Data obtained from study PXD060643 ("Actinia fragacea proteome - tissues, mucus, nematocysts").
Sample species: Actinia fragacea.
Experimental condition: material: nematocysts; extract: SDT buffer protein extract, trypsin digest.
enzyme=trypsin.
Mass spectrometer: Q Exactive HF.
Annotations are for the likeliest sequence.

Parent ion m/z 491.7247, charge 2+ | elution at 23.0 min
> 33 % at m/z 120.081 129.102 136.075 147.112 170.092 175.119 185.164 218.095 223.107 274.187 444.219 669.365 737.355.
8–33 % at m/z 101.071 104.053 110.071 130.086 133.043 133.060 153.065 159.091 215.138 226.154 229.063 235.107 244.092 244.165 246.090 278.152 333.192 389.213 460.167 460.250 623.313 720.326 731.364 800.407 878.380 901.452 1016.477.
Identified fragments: 274.187 [y2], 175.119 [y1], 737.355 [y6], 136.075 [imm(Y)], 218.095 [a2], 104.053 [imm(M)], 623.313 [y5], 246.090 [b2], 460.250 [y4], 229.063 [b2-17], 720.326 [y6-17], 389.213 [y3]
What it could be:
* NMNYADVR [99%]
Modifications: none
Molecular formula: C40H63N13O14S
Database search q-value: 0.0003
Order not shown by the fragments: N1-M2